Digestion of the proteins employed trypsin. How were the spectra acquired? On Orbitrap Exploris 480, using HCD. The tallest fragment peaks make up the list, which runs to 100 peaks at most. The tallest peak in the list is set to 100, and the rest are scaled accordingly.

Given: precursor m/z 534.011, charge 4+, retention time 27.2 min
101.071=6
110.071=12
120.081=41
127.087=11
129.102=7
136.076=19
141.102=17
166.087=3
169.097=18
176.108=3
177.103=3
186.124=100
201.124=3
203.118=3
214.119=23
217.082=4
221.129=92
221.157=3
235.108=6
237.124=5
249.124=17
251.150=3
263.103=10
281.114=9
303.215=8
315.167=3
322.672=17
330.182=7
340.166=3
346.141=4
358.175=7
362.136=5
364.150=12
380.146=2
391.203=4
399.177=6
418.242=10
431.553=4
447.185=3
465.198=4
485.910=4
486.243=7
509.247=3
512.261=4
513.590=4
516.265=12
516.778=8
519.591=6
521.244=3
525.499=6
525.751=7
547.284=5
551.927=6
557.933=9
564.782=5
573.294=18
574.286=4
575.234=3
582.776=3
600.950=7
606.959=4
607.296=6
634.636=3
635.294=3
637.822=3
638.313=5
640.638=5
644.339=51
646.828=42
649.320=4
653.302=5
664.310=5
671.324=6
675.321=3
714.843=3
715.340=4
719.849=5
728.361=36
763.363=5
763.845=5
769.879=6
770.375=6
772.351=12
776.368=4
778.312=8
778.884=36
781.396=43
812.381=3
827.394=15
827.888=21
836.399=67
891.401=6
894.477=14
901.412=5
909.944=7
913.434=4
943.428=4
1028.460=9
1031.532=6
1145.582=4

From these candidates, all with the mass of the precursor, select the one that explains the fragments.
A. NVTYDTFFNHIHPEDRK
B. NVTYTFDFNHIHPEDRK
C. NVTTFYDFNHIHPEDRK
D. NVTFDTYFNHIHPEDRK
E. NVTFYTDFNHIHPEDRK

The answer is D, NVTFDTYFNHIHPEDRK.

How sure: 99%
Ions assigned: immonium H 110.071, immonium F 120.081, y1-H2O 129.102, immonium Y 136.076, a2 186.124, internal-VT 201.124, b2 214.119, internal-DT 217.082, internal-TF-CO 221.129, internal-FD-CO 235.108, internal-TF 249.124, internal-HI 251.150, internal-FD 263.103, y2 303.215, b3 315.167, y5++ 322.672, internal-TFD-H2O 346.141, internal-DTY-H2O 362.136, internal-TFD 364.150, internal-DTY 380.146, y6++ 391.203, internal-FNH 399.177, y3 418.242, y10+++ 431.553, internal-TFDT 465.198, y11+++ 485.910, internal-FNHI 512.261, y12+++ 519.591, y4 547.284, y13+++ 557.933, y9-NH3++ 564.782, y9++ 573.294, y14+++ 606.959, y14+++ 13C 607.296, y10-H2O++ 637.822, y10-NH3++ 638.313, y15+++ 640.638, y5 644.339, y10++ 646.828, y11-NH3++ 719.849, y11++ 728.361, y12-H2O++ 769.879, y12-NH3++ 770.375, y12++ 778.884, y6 781.396, y13-H2O++ 827.394, y13-NH3++ 827.888, y13++ 836.399, y7 894.477, y14-NH3++ 901.412, y8 1031.532, y9 1145.582